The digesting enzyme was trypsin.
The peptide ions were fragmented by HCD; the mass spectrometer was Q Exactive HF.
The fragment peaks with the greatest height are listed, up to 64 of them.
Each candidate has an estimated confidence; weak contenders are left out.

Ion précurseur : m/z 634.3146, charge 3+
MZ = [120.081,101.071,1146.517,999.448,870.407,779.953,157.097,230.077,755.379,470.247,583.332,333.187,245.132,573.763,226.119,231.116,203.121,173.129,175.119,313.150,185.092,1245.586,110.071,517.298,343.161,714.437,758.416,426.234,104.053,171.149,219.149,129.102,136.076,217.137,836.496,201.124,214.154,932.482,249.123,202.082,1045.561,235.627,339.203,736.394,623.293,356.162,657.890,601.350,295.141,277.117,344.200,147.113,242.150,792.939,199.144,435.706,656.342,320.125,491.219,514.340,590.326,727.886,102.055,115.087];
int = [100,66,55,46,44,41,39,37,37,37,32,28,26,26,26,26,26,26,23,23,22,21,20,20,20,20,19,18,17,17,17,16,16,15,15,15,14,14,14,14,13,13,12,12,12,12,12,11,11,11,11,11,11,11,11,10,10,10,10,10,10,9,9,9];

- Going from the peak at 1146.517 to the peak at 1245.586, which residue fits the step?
  Observed 99.069, residue mass 99.068, matched to valine (V).

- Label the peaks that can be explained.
  120.081,immonium F
101.071,immonium Q
1146.517,y10
999.448,y9
870.407,y8
157.097,a2
755.379,y7
470.247,y4
583.332,y5
333.187,y3
245.132,int(LM)
573.763,y10 2+
226.119,int(PQ)
231.116,int(MV)
203.121,int(MV-CO)
175.119,y1
313.150,b3
185.092,b2
1245.586,y11
110.071,immonium H
426.234,b4
104.053,immonium M
171.149,int(VV-CO)
217.137,int(LM-CO)
214.154,int(QL-CO)
249.123,int(FE-CO)
235.627,y4 2+
339.203,int(PQL)
623.293,y11 2+
295.141,b3-H2O
277.117,int(FE)
344.200,int(LMV)
242.150,int(QL)
199.144,int(VV)
435.706,y8 2+
656.342,b6
491.219,y9-H2O 2+
102.055,immonium E

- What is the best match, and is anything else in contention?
  SPQLMVVFEDGDLHSAR
Confidence: 0.99

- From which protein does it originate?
  CG15717-PA (CG15717, B4F5F3), residues 41 to 57 (not unique: other genes encoding it, 1).

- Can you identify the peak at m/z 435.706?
  The ion at m/z 435.706 is y8 2+, corresponding to the last 8 residues (DGDLHSAR), charge 2+.